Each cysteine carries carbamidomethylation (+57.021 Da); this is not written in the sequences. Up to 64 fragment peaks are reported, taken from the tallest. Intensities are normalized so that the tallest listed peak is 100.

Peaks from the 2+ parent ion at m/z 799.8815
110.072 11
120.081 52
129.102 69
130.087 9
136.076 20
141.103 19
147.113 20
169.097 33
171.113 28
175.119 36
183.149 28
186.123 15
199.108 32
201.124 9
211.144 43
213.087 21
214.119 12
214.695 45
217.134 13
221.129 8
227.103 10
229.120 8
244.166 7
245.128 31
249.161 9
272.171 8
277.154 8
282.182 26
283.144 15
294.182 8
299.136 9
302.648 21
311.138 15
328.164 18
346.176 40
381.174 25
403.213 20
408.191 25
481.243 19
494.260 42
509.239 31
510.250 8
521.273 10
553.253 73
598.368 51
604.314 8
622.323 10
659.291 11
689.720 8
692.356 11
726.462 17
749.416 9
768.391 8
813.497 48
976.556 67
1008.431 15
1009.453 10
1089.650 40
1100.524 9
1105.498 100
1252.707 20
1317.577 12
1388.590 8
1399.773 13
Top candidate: IPAPDPPYTEDMPR (prob. 0.99)
Modified residues: none
Formula: C71H107N17O23S
Source protein: PRISE-like Rossmann-fold domain-containing protein (LOC100833464, I1GQQ8)
Position in protein: 163-176
Protein's organism: Brachypodium distachyon
Fragment ions:
110.072 11 unassigned
120.081 52 unassigned
129.102 69 unassigned
130.087 9 unassigned
136.076 20 Y immonium
141.103 19 unassigned
147.113 20 unassigned
169.097 33 unassigned
171.113 28 unassigned
175.119 36 y1
183.149 28 a2
186.123 15 unassigned
199.108 32 unassigned
201.124 9 unassigned
211.144 43 b2
213.087 21 unassigned
214.119 12 unassigned
214.695 45 unassigned
217.134 13 unassigned
221.129 8 unassigned
227.103 10 unassigned
229.120 8 unassigned
244.166 7 unassigned
245.128 31 unassigned
249.161 9 unassigned
272.171 8 y2
277.154 8 unassigned
282.182 26 b3
283.144 15 unassigned
294.182 8 unassigned
299.136 9 unassigned
302.648 21 unassigned
311.138 15 unassigned
328.164 18 unassigned
346.176 40 unassigned
381.174 25 int(PAPD)
403.213 20 y3
408.191 25 unassigned
481.243 19 unassigned
494.260 42 b5
509.239 31 unassigned
510.250 8 unassigned
521.273 10 unassigned
553.253 73 y9(2+)
598.368 51 unassigned
604.314 8 unassigned
622.323 10 unassigned
659.291 11 y11(2+)
689.720 8 unassigned
692.356 11 unassigned
726.462 17 unassigned
749.416 9 unassigned
768.391 8 unassigned
813.497 48 unassigned
976.556 67 unassigned
1008.431 15 unassigned
1009.453 10 unassigned
1089.650 40 unassigned
1100.524 9 unassigned
1105.498 100 y9
1252.707 20 unassigned
1317.577 12 y11
1388.590 8 unassigned
1399.773 13 unassigned

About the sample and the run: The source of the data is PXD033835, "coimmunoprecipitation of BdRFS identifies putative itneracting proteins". Taxonomy: Brachypodium distachyon. Recorded for this sample: material: leaf; health: healthy; extract: co-immunoprecipitation eluate, in-gel trypsin digest. Peptides were produced with trypsin as the protease. Data were collected with HCD fragmentation on Q Exactive HF.